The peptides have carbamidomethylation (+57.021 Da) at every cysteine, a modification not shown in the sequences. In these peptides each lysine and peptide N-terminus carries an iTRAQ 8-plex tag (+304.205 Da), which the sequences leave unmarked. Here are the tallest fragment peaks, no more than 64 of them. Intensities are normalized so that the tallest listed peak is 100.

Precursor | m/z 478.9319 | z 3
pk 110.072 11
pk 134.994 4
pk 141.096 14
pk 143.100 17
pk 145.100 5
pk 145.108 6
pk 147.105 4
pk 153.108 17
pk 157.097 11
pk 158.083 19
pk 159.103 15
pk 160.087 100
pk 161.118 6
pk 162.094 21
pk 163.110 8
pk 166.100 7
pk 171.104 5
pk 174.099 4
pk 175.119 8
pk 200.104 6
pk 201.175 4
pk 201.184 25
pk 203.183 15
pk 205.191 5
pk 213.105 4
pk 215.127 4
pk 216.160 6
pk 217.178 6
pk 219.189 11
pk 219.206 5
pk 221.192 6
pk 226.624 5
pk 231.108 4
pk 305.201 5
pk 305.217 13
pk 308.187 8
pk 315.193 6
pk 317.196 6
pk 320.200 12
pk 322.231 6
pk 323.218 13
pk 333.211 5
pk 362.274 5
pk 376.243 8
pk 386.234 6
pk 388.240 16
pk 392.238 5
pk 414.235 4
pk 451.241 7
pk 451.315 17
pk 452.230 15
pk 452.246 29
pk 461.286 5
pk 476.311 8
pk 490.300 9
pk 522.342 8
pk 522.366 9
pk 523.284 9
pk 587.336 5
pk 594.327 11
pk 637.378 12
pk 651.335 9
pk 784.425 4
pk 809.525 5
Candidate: M(ox)AQFDAK
Confidence: fairly confident, 90%
Other contenders: none close
Modified residues: oxidation on M1; Formula: C49[13C]14H103N15[15N]2O18S; Calculated monoisotopic mass: 1433.7798 Da; Precursor mass error: -4.1 ppm; Backbone bonds with an ion: 5 of 6; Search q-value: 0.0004
Fragment annotation: b1 = 452.246; y1 = 451.315; y3 = 637.378; b2 = 523.284; b3 = 651.335

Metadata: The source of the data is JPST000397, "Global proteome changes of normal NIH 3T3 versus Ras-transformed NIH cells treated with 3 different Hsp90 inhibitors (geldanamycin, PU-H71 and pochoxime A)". Sample species: Mus musculus. Recorded for this sample: material: cultured fibroblast cells; time: 24 h treatment; medium: DMEM with 10% fetal bovine serum; mixed in run: normal NIH-3T3 and Ras-transformed NIH-3T3 cells treated with vehicle (DMSO), geldanamycin, PU-H71 or pochoxime A. Proteolysis: trypsin. Acquisition was done on TripleTOF 5600.